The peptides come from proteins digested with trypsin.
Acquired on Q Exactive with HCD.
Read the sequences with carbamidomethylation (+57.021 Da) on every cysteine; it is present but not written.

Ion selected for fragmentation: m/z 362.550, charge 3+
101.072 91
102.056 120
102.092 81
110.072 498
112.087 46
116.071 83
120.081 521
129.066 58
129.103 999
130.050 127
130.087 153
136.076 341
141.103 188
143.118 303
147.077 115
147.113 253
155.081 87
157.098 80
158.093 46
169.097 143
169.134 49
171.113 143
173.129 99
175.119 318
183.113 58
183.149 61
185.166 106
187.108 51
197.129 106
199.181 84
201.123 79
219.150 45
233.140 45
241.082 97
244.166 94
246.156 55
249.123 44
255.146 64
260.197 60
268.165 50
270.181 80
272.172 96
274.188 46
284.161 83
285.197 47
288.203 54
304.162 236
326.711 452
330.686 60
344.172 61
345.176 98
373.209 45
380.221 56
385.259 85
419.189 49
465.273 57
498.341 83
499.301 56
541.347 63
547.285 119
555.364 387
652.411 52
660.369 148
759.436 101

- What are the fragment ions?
  129.103 [a2], 175.119 [y1], 304.162 [y2], 660.369 [y5], 102.056 [immonium E], 547.285 [y4], 759.436 [y6], 157.098 [b2], 270.181 [internal-VGI], 330.686 [y5^2], 465.273 [y8^2], 380.221 [y6^2], 419.189 [y3], 158.093 [y1-NH3], 112.087 [immonium R-NH3]

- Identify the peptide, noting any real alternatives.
  GVGIVLKDER
Posterior probability: 99%

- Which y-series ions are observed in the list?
  y1, y2, y3, y4, y5, y6 and y8.

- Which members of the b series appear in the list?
  b2.